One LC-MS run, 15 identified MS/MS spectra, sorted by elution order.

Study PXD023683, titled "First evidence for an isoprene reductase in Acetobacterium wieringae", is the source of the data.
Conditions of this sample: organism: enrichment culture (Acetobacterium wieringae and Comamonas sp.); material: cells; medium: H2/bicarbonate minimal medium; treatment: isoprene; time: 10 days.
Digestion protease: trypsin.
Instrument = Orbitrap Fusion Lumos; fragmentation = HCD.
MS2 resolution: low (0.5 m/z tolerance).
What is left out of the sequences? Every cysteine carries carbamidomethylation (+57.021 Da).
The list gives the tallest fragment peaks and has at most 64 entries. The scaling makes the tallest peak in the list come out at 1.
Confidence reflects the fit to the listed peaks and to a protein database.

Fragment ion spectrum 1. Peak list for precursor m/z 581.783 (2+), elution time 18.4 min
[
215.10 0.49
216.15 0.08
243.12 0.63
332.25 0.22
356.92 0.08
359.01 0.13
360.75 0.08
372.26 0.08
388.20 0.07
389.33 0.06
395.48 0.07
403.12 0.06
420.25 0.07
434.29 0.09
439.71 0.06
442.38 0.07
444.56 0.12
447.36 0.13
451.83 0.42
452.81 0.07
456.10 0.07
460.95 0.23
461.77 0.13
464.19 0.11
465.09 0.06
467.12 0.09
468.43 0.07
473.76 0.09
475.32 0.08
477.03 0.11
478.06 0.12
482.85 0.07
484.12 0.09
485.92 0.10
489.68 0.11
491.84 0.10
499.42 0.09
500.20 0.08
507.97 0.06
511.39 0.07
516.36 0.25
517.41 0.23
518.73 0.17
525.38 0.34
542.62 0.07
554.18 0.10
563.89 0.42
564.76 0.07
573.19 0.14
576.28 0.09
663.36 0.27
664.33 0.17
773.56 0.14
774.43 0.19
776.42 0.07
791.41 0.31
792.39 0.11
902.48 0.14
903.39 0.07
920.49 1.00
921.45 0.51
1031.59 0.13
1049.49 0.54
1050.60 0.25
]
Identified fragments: a2 (215.10), b2 (243.12), y3 (332.25), b3 (372.26), y4 (447.36), y8-18(2+) (451.83), y8(2+) (460.95), y9(2+) (525.38), y5 (576.28), y6 (663.36), y7-17 (774.43), y7 (791.41), y7 13C (792.39), y8-18 (902.48), y8 (920.49), y8 13C (921.45), y9 (1049.49), y9 13C (1050.60)
Peptide matches: {"IEEQSEDGKK": "99%"}
Share of listed intensity explained: 55%
Backbone bonds with an ion: 7 of 9

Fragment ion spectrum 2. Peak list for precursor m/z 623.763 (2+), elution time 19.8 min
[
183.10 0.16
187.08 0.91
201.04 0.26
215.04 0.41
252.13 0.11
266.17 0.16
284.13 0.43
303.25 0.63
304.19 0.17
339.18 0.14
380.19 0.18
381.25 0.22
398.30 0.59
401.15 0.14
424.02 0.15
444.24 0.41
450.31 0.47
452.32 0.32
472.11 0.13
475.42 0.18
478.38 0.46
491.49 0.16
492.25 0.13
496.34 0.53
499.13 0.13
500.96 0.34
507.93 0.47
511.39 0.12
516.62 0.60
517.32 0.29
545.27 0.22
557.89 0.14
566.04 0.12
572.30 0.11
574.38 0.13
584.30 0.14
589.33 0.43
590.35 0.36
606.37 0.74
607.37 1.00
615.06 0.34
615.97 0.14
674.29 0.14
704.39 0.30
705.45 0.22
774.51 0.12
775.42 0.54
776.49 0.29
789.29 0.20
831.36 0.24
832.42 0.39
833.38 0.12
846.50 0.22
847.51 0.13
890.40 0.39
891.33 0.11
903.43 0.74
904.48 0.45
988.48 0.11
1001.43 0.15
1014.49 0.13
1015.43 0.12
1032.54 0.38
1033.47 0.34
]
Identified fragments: a2 (201.04), b3-18 (339.18), y5 (444.24), y6 (545.27), prec-18(2+) (615.06), y7 (674.29), y8 (789.29), y9 (890.40), y9 13C (891.33), y10-17 (1001.43)
Peptide matches: {"EVQTDETGSSGH": "90%"}
Share of listed intensity explained: 12%
Backbone bonds with an ion: 5 of 11

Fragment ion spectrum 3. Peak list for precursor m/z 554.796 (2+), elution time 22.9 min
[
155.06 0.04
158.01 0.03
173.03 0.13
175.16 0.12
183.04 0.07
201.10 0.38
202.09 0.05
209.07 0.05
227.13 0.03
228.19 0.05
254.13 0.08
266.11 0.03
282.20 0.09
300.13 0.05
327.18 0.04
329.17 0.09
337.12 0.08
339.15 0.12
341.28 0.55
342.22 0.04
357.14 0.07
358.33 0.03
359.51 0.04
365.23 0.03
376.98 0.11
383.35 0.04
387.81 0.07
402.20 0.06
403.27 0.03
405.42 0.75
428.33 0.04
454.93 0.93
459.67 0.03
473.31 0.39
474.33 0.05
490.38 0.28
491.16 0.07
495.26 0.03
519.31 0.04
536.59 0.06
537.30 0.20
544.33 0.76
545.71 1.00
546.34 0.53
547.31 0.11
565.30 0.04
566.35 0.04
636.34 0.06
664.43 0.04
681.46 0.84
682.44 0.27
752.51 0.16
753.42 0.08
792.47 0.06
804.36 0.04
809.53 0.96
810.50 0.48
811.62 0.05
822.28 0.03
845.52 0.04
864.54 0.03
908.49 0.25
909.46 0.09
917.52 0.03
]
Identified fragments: a2 (173.03), y1 (175.16), b2-18 (183.04), b2 (201.10), b3-18 (282.20), b3 (300.13), a4 (329.17), b4-18 (339.15), y6(2+) (341.28), b4 (357.14), y7(2+) (376.98), y3 (402.20), y8(2+) (405.42), b5 (428.33), y9(2+) (454.93), y4 (473.31), y4 13C (474.33), y10(2+) (490.38), a6 (537.30), y5 (544.33), prec-18(2+) (545.71), b6 (565.30), b7 (636.34), y6-17 (664.43), y6 (681.46), y6 13C (682.44), y7 (752.51), y7 13C (753.42), y8-17 (792.47), b9-17 (804.36), y8 (809.53), y8 13C (810.50), y9 (908.49), y9 13C (909.46), b10-17 (917.52)
Peptide matches: {"EAVGAHAANIR": "99%"}
Share of listed intensity explained: 84%
Backbone bonds with an ion: 9 of 10

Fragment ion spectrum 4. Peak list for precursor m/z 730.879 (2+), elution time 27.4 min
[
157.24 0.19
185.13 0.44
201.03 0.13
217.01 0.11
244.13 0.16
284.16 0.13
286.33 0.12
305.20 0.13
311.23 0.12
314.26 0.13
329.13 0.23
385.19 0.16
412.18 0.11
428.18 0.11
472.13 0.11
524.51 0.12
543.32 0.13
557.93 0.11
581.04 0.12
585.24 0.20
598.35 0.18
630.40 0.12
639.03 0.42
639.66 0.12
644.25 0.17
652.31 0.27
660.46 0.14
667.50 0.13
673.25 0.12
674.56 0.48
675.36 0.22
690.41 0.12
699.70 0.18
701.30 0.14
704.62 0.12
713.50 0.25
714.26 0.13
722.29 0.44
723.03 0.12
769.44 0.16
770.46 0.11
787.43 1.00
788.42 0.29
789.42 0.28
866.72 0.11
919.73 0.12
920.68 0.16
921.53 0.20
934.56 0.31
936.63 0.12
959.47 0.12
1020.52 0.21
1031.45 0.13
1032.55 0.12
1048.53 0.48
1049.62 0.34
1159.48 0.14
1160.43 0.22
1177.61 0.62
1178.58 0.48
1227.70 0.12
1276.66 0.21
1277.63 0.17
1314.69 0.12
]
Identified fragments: a2 (157.24), b2 (185.13), b3 (284.16), y3 (305.20), a4 or y7-18(2+) (385.19), y11(2+) (639.03), y12(2+) (674.56), y6 (690.41), prec-18(2+) (722.29), y7-18 (769.44), y7 (787.43), y7 13C (788.42), y8 (934.56), y9 (1048.53), y9 13C (1049.62), y10 (1177.61), y10 13C (1178.58), b11 (1227.70), y11 (1276.66), y11 13C (1277.63), b12 (1314.69)
Peptide matches: {"LAVENFPNRDASK": "99%"}
Share of listed intensity explained: 51%
Backbone bonds with an ion: 10 of 12

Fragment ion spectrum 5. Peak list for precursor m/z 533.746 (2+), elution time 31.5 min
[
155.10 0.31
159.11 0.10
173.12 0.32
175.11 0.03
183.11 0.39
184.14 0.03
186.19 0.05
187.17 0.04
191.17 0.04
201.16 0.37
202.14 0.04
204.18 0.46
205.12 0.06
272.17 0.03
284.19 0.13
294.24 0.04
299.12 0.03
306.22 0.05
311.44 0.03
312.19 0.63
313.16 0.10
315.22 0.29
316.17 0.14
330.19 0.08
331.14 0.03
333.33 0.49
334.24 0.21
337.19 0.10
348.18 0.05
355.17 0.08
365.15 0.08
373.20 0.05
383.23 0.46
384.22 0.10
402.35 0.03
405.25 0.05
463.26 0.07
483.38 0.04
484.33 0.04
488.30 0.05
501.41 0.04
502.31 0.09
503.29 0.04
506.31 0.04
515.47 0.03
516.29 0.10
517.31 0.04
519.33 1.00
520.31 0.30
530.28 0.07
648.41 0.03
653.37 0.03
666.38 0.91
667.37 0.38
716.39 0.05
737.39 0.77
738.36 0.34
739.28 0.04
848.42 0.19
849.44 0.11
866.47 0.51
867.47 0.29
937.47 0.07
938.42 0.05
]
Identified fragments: imm. W (159.11), a2 (173.12), b2-18 (183.11), y2-18 (186.19), b2 (201.16), y2 (204.18), b3-18 (312.19), y3-18 (315.22), b3 (330.19), y3 (333.33), a4 (373.20), b4-18 (383.23), b4-18 13C (384.22), y4-17 (502.31), y4-17 13C (503.29), y4 (519.33), y4 13C (520.31), b5-18 (530.28), y5-18 (648.41), y5 (666.38), y5 13C (667.37), b6-18 (716.39), y6 (737.39), y6 13C (738.36), y7-18 (848.42), y7 (866.47), y7 13C (867.47), y8 (937.47)
Peptide matches: {"EAEAFWEGK": "99%"}
Share of listed intensity explained: 79%
Backbone bonds with an ion: 7 of 8

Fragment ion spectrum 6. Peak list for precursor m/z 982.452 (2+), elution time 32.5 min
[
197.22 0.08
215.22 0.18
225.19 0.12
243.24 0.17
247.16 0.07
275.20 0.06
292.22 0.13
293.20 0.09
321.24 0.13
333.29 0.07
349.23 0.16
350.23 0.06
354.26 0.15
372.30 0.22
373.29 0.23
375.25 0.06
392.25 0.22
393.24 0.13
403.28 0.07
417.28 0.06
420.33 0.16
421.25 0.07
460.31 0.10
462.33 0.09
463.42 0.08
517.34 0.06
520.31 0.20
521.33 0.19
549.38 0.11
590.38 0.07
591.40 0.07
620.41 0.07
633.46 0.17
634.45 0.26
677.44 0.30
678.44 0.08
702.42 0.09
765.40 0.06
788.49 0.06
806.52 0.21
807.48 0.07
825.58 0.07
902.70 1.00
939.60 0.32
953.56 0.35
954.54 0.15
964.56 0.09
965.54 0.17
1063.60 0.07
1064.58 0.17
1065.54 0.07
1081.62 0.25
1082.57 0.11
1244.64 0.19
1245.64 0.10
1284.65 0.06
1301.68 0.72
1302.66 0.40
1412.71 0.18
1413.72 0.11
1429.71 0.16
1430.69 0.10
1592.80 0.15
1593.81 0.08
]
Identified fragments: a2 (215.22), b2-18 (225.19), b2 (243.24), y3 (333.29), b3-18 (354.26), b3 (372.30), y4-17 (403.28), y4 (420.33), b4-18 (517.34), y5 (549.38), y6 (620.41), y7 (677.44), y7 13C (678.44), b6-18 (702.42), y8-18 (788.49), y8 (806.52), y8 13C (807.48), y9 (953.56), y9 13C (954.54), y10-18 (1063.60), y10-17 (1064.58), y10-17 13C (1065.54), y10 (1081.62), y10 13C (1082.57), y11 (1244.64), y11 13C (1245.64), y12-17 (1284.65), y12 (1301.68), y12 13C (1302.66), y13-17 (1412.71), y13-17 13C (1413.72), y13 (1429.71), y13 13C (1430.69), y14 (1592.80), y14 13C (1593.81)
Peptide matches: {"ELEYQGYQFEGAESSVK": "99%"}
Share of listed intensity explained: 55%
Backbone bonds with an ion: 13 of 16

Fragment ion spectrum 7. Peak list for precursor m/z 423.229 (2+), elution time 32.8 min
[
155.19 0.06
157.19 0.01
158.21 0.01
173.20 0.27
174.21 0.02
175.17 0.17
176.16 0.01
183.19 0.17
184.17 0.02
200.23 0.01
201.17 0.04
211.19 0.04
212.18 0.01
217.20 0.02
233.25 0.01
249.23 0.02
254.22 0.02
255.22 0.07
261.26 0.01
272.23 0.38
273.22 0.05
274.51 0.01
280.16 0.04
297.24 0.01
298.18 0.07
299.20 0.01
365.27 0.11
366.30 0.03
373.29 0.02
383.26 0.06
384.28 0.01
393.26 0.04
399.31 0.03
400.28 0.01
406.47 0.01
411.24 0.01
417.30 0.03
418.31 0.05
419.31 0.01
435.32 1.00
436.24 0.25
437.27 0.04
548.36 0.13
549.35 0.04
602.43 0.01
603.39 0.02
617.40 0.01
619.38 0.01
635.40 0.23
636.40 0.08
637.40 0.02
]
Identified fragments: y1 (175.17), a2 (183.19), b2 (211.19), y2-17 (255.22), y2 (272.23), b3-18 (280.16), b3 (298.18), a4 (383.26), b4-18 (393.26), y3-18 (417.30), y3-17 (418.31), y3-17 13C (419.31), y3 (435.32), y3 13C (436.24), y4 (548.36), y4 13C (549.35), y5 (635.40), y5 13C (636.40)
Peptide matches: {"[Gln->pyro-Glu]-QVSIYPR": "99%"}
Share of listed intensity explained: 74%
Backbone bonds with an ion: 5 of 6

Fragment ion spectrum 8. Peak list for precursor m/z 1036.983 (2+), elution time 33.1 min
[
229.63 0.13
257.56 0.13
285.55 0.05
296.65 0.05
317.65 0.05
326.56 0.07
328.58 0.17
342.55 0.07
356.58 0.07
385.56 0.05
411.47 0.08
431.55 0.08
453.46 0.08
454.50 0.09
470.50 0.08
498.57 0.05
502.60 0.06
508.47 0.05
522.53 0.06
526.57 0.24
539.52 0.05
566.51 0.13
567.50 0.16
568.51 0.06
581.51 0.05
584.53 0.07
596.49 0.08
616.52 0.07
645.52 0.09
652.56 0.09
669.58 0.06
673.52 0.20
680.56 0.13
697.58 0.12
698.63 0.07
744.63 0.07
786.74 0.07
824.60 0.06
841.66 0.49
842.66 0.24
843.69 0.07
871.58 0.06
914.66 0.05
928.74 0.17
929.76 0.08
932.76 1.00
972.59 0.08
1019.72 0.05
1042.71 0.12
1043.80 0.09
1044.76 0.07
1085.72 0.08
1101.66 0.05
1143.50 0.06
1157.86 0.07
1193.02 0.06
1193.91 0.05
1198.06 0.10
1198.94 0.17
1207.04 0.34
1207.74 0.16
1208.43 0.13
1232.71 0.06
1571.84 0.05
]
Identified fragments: b7 (841.66), b7 13C (842.66), y9 (972.59), y10 (1085.72), b9 (1101.66), y11 (1232.71)
Peptide matches: {"LQGYDTYFLTGTDEHGQK": "90%"}
Share of listed intensity explained: 14%
Backbone bonds with an ion: 3 of 17

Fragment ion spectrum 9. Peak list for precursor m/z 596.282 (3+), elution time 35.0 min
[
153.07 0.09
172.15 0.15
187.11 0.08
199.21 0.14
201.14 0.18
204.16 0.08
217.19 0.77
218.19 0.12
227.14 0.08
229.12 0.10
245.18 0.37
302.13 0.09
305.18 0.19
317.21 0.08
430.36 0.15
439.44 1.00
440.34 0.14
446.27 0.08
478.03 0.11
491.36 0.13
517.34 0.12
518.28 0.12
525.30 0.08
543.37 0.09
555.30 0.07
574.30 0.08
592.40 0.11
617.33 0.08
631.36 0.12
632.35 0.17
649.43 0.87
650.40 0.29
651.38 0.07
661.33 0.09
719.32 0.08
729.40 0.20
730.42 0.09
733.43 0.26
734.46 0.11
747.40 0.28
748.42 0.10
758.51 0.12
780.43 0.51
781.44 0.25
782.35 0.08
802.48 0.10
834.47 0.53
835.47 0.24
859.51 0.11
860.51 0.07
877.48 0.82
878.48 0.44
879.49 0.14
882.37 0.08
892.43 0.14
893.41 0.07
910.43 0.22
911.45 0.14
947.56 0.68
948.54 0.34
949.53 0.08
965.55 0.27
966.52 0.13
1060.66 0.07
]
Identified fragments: y2-17 (187.11), y2 (204.16), y3 (305.18), y9-18(2+) (430.36), y9(2+) (439.44), y5 (491.36), b6-18 (525.30), b6 (543.37), y6-18 (574.30), y6 (592.40), y7-18 (631.36), y7-17 (632.35), y7 (649.43), y7 13C (650.40), a8 (719.32), b8-18 (729.40), b8-18 13C (730.42), b8 (747.40), b8 13C (748.42), y8 (780.43), y8 13C (781.44), y9-18 (859.51), y9-18 13C (860.51), y9 (877.48), y9 13C (878.48), b9-18 (892.43), b9-18 13C (893.41), b9 (910.43), b9 13C (911.45)
Peptide matches: {"AGLGEDFGYPMGTSVTGK": "99%"}
Share of listed intensity explained: 53%
Backbone bonds with an ion: 9 of 17

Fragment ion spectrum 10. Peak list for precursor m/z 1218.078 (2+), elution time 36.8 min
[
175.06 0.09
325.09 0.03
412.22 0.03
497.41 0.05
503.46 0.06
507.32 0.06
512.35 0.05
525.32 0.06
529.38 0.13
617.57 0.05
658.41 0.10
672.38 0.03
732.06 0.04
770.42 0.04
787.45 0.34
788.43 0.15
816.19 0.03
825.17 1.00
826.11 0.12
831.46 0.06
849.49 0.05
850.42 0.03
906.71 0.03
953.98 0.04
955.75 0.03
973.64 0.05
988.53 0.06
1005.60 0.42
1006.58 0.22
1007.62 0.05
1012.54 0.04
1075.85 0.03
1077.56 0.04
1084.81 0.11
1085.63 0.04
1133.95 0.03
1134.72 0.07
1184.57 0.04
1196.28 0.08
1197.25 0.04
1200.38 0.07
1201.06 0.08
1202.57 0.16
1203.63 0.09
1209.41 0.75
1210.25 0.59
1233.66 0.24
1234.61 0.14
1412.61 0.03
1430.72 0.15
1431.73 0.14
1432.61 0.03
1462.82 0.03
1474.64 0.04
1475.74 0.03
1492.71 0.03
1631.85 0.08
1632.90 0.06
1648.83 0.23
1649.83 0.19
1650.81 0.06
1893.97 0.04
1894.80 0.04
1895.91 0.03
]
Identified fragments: y1 (175.06), b4 (325.09), b5 (412.22), a6 (497.41), b6-18 (507.32), y4-17 (512.35), b6 (525.32), y4 (529.38), y5 (658.41), b7 (672.38), y12(2+) (732.06), y6 or b8 (787.45), y14(2+) (825.17), b10 (973.64), y8-17 (988.53), y8 (1005.60), y8 13C (1006.58), y17(2+) (1012.54), y19(2+) (1084.81), b12-18 (1184.57), b12 (1202.57), b12 13C (1203.63), prec-18(2+) (1209.41), y10 (1233.66), y10 13C (1234.61), b14-18 (1412.61), b14 (1430.72), b14 13C (1431.73), y12 (1462.82), y14 or b16 (1648.83), y16-17 (1893.97), y16-17 13C (1894.80)
Peptide matches: {"APVGSIFDGENDLDAFEEPTRR": "99%"}
Share of listed intensity explained: 68%
Backbone bonds with an ion: 12 of 21

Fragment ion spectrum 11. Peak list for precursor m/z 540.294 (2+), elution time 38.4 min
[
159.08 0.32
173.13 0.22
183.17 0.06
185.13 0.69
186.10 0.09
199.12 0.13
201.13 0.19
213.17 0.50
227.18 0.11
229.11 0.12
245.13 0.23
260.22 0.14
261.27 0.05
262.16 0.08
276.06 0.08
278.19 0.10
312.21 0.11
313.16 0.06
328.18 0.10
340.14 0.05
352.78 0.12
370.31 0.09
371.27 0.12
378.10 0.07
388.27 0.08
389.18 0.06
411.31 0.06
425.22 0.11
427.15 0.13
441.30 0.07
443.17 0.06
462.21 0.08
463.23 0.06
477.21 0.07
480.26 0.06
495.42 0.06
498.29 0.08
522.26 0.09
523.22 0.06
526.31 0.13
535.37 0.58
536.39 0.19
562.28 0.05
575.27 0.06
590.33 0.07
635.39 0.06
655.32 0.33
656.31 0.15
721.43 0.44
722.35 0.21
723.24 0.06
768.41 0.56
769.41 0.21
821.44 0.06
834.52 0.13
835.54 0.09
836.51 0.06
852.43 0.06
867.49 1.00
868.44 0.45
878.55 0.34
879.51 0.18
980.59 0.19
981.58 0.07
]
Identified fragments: a2 (185.13), b2 (213.17), y2-18 (260.22), y2 (278.19), b3 (312.21), y5(2+) (328.18), y3 (425.22), y4-18 (522.26), y5 (655.32), y5 13C (656.31), y6 (768.41), y6 13C (769.41), y7 (867.49), y7 13C (868.44), y8 (980.59), y8 13C (981.58)
Peptide matches: {"VLVIDDFMK": "99%"}
Share of listed intensity explained: 45%
Backbone bonds with an ion: 6 of 8

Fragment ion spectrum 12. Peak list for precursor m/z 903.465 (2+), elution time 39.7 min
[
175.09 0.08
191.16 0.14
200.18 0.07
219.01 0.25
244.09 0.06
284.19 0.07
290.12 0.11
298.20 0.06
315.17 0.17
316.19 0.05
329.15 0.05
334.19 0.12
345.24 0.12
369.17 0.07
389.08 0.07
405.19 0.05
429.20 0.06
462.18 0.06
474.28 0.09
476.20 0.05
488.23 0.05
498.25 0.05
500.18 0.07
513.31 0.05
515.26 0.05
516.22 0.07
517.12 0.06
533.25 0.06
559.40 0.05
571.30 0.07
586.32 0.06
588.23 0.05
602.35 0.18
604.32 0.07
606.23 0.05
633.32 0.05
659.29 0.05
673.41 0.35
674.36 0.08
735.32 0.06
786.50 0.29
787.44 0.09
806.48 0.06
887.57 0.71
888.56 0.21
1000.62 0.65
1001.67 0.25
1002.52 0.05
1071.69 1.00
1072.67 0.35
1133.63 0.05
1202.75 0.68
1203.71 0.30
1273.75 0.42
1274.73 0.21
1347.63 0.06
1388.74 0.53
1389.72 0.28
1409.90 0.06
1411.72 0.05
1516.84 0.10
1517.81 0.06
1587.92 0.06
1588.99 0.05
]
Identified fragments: y1 (175.09), a2 (191.16), b2 (219.01), b3 (290.12), y3 (345.24), y4 (474.28), b5-18 (515.26), b5-17 (516.22), b5 (533.25), b6-18 (586.32), y5 (602.35), b6 (604.32), y6 (673.41), y6 13C (674.36), b7 (735.32), y7 (786.50), y7 13C (787.44), b8 (806.48), y8 (887.57), y8 13C (888.56), y9 (1000.62), y9 13C (1001.67), y10 (1071.69), y10 13C (1072.67), b11 (1133.63), y11 (1202.75), y11 13C (1203.71), y12 (1273.75), y12 13C (1274.73), y13 (1388.74), y13 13C (1389.72), y14 (1516.84), y14 13C (1517.81), y15 (1587.92), y15 13C (1588.99)
Peptide matches: {"AFAQDAMALTLAQEAVR": "99%"}
Share of listed intensity explained: 81%
Backbone bonds with an ion: 14 of 16

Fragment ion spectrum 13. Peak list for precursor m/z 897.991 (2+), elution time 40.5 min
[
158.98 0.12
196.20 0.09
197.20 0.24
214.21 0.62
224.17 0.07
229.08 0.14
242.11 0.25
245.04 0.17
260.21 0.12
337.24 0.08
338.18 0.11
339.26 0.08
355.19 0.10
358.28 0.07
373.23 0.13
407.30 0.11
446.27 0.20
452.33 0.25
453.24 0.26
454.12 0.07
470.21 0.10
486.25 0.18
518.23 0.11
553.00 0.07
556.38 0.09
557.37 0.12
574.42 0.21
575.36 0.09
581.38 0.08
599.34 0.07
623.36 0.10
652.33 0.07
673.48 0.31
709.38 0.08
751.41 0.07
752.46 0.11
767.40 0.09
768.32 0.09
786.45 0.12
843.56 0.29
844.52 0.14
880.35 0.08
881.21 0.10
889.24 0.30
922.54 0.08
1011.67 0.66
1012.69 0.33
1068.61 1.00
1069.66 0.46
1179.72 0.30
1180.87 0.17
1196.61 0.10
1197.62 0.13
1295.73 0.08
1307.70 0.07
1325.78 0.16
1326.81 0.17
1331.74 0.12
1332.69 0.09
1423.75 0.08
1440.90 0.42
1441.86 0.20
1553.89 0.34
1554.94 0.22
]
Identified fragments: a2 (214.21), b2-18 (224.17), b2 (242.11), y2 (260.21), b3-18 (337.24), b3-17 (338.18), b3 (355.19), y3 (446.27), b4-18 (452.33), b4-17 (453.24), b4-17 13C (454.12), b4 (470.21), y4-18 (556.38), y4-17 (557.37), y4 (574.42), y4 13C (575.36), b5-18 (581.38), b5 (599.34), y5 (673.48), b6-18 (709.38), b7-17 (767.40), y6 (786.45), y7 (843.56), y7 13C (844.52), prec-18(2+) (889.24), y9 (1011.67), y9 13C (1012.69), y10 (1068.61), y10 13C (1069.66), y11-17 (1179.72), y11-17 13C (1180.87), y11 (1196.61), y12-18 (1307.70), y12 (1325.78), y12 13C (1326.81), b13-18 (1331.74), y13-17 (1423.75), y13 (1440.90), y13 13C (1441.86), y14 (1553.89), y14 13C (1554.94)
Peptide matches: {"QILDEQGPAGLVQWIK": "99%"}
Share of listed intensity explained: 78%
Backbone bonds with an ion: 12 of 15

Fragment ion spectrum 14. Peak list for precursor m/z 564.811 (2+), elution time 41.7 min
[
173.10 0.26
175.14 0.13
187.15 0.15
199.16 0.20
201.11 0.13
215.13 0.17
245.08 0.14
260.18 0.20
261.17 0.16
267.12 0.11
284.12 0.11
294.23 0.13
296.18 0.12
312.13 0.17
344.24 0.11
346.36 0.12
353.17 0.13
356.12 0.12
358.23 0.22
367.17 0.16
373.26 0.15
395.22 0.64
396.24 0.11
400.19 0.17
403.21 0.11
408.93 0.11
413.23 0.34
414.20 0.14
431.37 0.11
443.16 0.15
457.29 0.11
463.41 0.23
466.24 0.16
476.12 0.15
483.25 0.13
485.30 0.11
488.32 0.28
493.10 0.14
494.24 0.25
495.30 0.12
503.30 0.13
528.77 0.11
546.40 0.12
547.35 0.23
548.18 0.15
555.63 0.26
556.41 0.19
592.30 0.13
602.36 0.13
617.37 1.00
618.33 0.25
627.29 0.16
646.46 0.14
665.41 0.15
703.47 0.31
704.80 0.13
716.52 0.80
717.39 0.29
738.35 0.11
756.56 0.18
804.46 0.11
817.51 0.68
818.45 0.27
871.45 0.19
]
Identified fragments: b2 (199.16), y2 (260.18), a3 (284.12), b3-18 (294.23), b3 (312.13), y3 (373.26), b4-18 (395.22), b4 (413.23), y4 (488.32), b5-18 (494.24), y5 (617.37), y5 13C (618.33), y6 (716.52), y6 13C (717.39), b7-18 (738.35), y7 (817.51), y7 13C (818.45)
Peptide matches: {"[Gln->pyro-Glu]-QSLTVEDLLK": "99%"}
Share of listed intensity explained: 45%
Backbone bonds with an ion: 7 of 9

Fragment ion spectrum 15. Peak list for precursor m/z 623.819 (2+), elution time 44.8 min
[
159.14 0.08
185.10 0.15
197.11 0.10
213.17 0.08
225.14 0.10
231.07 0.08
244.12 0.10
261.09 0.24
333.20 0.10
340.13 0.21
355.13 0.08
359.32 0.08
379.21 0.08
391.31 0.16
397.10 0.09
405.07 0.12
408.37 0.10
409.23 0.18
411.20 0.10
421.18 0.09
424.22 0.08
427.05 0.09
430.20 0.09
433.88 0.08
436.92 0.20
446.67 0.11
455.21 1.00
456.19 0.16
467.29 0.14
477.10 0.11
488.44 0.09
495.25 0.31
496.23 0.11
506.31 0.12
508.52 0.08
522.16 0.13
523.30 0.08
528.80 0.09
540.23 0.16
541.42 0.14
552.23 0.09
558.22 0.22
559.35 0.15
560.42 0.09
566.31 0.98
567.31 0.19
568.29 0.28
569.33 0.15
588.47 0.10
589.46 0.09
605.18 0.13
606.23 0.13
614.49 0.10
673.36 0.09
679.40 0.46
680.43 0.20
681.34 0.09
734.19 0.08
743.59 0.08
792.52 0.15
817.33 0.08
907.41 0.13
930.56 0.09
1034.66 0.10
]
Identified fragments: a2 (197.11), b2 (225.14), y2-17 (244.12), y2 (261.09), b3 (340.13), y3 (408.37), b4 (455.21), b4 13C (456.19), y4 (495.25), y4 13C (496.23), y5 (566.31), y5 13C (567.31), b5 (568.29), y6 (679.40), y6 13C (680.43), y7 (792.52), y8 (907.41)
Peptide matches: {"[Gln->pyro-Glu]-QLDDLLASFNK": "99%"}
Share of listed intensity explained: 48%
Backbone bonds with an ion: 8 of 10